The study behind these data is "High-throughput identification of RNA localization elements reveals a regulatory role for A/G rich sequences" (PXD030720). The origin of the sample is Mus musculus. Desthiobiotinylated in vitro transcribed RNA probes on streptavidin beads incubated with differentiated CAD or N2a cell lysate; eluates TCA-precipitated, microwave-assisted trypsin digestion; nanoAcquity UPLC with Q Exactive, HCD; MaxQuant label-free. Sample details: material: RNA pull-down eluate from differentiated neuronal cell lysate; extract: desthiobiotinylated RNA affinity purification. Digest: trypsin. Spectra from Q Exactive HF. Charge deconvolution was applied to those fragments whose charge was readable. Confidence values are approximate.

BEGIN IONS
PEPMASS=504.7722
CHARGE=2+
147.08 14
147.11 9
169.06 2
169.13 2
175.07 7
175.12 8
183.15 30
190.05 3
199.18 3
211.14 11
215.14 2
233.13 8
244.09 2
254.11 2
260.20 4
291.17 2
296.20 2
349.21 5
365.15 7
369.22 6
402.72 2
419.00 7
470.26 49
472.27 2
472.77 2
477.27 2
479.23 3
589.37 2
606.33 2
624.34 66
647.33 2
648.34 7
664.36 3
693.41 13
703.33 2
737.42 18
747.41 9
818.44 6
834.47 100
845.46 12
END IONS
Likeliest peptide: SSPIFQTTK, probability 0.99
Modified residues: none
Molecular formula: C45H73N11O15
Theoretical neutral mass: 1007.5288 Da
Precursor mass error: +1.1 ppm
Backbone bonds with an ion: 6 of 8
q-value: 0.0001
From protein: Nuclear factor of activated T-cells 5 (Nfat5, Q9WV30)
Residues: 617-625
Organism: Mus musculus
Neutral mass: 1007.530 Da
Order taken from the database: none
Peak labels: a2 (147.08) | y1 (147.11) | b2 (175.07) | internal PI-28 (183.15) | internal PI (211.14) | b3-18 (254.11) | y3 (349.21) | y4 (477.27) | y5-18 (606.33) | y5 (624.34) | y6 (737.42) | y7 (834.47)